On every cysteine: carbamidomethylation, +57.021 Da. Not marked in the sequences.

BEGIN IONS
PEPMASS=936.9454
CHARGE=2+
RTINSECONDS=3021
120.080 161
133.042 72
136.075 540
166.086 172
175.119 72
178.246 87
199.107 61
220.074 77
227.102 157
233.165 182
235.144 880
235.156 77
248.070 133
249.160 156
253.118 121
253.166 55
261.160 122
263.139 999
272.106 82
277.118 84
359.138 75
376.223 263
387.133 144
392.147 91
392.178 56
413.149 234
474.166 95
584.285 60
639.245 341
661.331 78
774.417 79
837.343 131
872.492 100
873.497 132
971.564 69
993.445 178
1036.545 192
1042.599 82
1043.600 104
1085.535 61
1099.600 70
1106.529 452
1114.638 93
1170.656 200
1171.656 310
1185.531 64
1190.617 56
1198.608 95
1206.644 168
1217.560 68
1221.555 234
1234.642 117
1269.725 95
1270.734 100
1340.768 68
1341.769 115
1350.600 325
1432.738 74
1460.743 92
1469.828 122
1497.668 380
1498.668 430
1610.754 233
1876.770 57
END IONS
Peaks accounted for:
- 166.086: y1
- 253.118: y2
- 413.149: y3
- 639.245: y5
- 837.343: y7
- 993.445: y8
- 1106.529: y9
- 1221.555: y10
- 1350.600: y11
- 1497.668: y12
- 1610.754: y13
- 263.139: b2
- 376.223: b3
- 1036.545: b8
- 1234.642: b10
- 1460.743: b12
- 235.144: a2
- 1206.644: a10
- 1432.738: a12
- 199.107: int PT
- 220.074: int CS-CO
- 227.102: int PE
- 233.165: int LF-CO
- 248.070: int CS
- 261.160: int LF
- 277.118: int FE
- 387.133: int PEC
- 392.147: int FED
- 474.166: int PECS
- 120.080: immonium F
- 133.042: immonium C(cam)
- 136.075: immonium Y
- 1498.668: y12 isotope
Likeliest peptide: VYLFEDLRPTPECSF
Probability correct: 0.99
Other contenders: none in contention
Molecular formula: C86H125N19O26S
Explained intensity: 73%
Precursor neutral mass: 1871.876 Da

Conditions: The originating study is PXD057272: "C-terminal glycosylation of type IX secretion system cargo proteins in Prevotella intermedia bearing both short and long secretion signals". Species of origin: Prevotella intermedia ATCC 25611 = DSM 20706. Enzymatic digestion was performed using trypsin. Data were collected on Orbitrap Fusion Lumos.